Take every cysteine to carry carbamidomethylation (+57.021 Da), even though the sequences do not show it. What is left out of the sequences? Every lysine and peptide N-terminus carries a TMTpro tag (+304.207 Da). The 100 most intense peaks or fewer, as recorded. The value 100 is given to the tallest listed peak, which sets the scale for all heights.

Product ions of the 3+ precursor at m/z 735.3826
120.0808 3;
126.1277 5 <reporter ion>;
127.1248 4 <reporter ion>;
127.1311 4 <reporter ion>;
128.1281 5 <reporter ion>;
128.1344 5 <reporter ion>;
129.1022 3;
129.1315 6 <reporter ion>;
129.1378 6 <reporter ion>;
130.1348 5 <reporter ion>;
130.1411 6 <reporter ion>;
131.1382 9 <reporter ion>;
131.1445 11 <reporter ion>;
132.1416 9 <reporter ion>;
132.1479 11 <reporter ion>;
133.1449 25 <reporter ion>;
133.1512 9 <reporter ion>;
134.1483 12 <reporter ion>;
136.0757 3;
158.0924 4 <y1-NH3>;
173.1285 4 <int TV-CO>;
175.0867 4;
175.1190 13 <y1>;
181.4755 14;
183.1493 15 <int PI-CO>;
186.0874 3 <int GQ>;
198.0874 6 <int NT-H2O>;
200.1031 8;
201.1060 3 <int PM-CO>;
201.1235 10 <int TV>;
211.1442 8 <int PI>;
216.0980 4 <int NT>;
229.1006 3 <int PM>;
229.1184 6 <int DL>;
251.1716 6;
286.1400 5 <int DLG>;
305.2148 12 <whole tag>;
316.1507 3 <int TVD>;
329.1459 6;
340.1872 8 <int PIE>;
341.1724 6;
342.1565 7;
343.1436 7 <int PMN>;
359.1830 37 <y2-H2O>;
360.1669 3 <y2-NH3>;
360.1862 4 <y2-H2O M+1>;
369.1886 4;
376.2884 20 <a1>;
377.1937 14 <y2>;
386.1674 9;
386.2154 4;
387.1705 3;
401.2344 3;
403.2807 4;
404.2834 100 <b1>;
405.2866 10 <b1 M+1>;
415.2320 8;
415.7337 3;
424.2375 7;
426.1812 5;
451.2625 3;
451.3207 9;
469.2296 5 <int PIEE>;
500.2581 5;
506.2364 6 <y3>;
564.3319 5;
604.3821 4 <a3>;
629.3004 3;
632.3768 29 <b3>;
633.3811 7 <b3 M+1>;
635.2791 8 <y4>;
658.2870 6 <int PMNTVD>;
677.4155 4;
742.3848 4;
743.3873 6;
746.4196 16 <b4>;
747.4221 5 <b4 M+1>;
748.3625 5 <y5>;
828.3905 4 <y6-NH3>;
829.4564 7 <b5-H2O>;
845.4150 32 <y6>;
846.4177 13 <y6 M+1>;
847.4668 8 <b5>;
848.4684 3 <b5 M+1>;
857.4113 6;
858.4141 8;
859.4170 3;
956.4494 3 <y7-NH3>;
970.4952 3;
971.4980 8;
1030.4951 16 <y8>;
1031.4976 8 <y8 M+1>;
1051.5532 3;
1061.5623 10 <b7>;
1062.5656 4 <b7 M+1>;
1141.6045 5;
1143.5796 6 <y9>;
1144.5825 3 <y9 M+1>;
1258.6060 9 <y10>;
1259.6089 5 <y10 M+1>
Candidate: VPMNTVDLGQPIEEW(+15.99)R (prob. 90%)
Modified residues: oxidation on W15
Calculated monoisotopic mass: 2203.1268 Da
Error: -0.4 ppm
Matched intensity: 78%
Bond coverage: 13 of 15
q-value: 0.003
Precursor neutral mass: 2203.126 Da

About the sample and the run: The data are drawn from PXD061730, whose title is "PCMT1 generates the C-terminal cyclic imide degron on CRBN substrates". The study's record names Homo sapiens and Mus musculus. Digested with trypsin. Spectra were acquired by HCD fragmentation; the instrument was Orbitrap Eclipse.